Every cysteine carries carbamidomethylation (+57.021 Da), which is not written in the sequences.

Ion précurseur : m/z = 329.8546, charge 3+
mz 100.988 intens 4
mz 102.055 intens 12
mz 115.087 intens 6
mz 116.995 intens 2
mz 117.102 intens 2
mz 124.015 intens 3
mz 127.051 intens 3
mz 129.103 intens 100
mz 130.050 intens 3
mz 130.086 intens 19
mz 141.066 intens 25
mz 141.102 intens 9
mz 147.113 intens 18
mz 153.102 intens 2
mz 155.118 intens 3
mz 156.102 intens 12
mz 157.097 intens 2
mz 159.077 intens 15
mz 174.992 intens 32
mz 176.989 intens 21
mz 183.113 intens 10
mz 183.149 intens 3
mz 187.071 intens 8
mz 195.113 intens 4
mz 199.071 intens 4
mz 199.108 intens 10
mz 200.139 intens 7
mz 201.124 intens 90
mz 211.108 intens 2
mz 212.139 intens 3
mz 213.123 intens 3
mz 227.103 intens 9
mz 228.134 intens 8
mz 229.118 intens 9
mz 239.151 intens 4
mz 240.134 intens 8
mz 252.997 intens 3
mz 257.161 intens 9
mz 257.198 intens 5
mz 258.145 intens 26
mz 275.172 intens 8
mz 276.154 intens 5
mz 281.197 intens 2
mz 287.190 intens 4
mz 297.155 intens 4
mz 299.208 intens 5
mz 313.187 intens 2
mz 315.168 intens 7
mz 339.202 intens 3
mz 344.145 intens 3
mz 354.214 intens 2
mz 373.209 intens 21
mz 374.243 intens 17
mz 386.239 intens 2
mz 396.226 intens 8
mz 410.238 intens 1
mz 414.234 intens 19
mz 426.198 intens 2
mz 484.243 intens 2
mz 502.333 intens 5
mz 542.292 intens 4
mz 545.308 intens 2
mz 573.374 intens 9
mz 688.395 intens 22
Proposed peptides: {"ADIDAKVQK": 0.99}
PTMs: none | Chemical formula: C42H74N12O15 | Monoisotopic mass: 986.5397 Da | Precursor error: +2.3 ppm | Backbone bonds with an ion: 7 of 8 | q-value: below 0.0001 | Observed mass: 986.542 Da
Explained peaks: y1-H2O (129.10); y2-NH3 (258.15); y6 (688.40); int(DAKV) (414.23); y1-NH3 (130.09); y1 (147.11); y3 (374.24); a2 (159.08); y2-H2O (257.16); y5 (573.37); y2 (275.17); b2 (187.07); int(DAK) (315.17); y4 (502.33); int(AKV) (299.21); y5++ (287.19); int(DID) (344.15)

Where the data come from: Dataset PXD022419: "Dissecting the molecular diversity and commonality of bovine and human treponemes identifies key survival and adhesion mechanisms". Proteins were digested with trypsin. What were the spectra measured on? Q Exactive.